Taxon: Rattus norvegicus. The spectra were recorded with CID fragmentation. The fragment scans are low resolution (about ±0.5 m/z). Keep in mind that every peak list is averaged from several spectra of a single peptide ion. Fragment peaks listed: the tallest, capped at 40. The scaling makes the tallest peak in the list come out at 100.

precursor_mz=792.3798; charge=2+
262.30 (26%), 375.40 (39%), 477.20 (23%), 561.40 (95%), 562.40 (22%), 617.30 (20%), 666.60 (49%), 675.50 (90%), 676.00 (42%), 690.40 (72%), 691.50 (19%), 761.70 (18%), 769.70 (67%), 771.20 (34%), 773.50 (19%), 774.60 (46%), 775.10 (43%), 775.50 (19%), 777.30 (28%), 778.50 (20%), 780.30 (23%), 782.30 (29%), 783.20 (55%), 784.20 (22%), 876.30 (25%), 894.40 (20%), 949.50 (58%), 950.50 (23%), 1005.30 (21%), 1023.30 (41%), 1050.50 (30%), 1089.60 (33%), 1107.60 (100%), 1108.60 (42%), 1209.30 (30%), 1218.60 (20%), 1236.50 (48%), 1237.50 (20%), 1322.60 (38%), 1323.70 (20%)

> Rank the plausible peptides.
* AYLEGTC(cam)VEWLSR | 0.99

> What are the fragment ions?
262.30 -> y2 | 375.40 -> y3 | 477.20 -> b4 | 561.40 -> y4 | 562.40 -> y4 M+1 | 617.30 -> b6-H2O | 675.50 -> y11²⁺ | 690.40 -> y5 | 691.50 -> y5 M+1 | 777.30 -> b7-H2O | 783.20 -> parent-H2O²⁺ | 876.30 -> b8-H2O | 894.40 -> b8 | 949.50 -> y7 | 950.50 -> y7 M+1 | 1005.30 -> b9-H2O | 1023.30 -> b9 | 1050.50 -> y8 | 1107.60 -> y9 | 1108.60 -> y9 M+1 | 1209.30 -> b10 | 1218.60 -> y10-H2O | 1236.50 -> y10 | 1237.50 -> y10 M+1 | 1322.60 -> b11 | 1323.70 -> b11 M+1

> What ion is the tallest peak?
mz=1107.60; ion=y9; description=the last 9 residues (GTCVEWLSR), charge 1+

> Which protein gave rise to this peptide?
RT1 class I histocompatibility antigen, AA alpha chain (P16391), residues 182 to 194.

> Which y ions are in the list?
y2, y3, y4, y5, y7, y8, y9, y10 and y11.

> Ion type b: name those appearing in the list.
b4, b8, b9, b10 and b11.